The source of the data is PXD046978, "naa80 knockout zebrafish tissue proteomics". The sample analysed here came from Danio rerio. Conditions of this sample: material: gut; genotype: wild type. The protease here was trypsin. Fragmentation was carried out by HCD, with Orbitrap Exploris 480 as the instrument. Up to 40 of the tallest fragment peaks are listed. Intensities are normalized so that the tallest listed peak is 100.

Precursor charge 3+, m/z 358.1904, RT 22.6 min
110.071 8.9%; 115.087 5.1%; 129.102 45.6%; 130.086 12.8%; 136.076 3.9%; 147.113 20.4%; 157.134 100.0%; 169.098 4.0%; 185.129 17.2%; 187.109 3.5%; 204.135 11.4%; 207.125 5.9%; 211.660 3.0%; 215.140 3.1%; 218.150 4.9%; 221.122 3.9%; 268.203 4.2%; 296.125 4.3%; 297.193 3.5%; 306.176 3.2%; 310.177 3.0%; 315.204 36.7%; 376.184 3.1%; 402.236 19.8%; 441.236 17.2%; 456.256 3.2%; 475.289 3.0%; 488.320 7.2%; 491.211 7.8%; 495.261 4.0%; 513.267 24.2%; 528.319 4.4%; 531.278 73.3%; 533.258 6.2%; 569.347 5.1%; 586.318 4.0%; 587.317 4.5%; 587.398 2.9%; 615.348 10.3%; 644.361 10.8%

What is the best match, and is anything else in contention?
RFHVAEEGK - firm

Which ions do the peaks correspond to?
imm. H = 110.071; y1-H2O+ = 129.102; y1-NH3+ = 130.086; y1+ = 147.113; y2-NH3+ = 187.109; y2+ = 204.135; b3++ = 221.122; b5++ = 306.176; b3+ = 441.236; y5+ = 533.258

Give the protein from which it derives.
Phosphoglycerate kinase (pgk1, Q7ZV29), residues 123 to 131.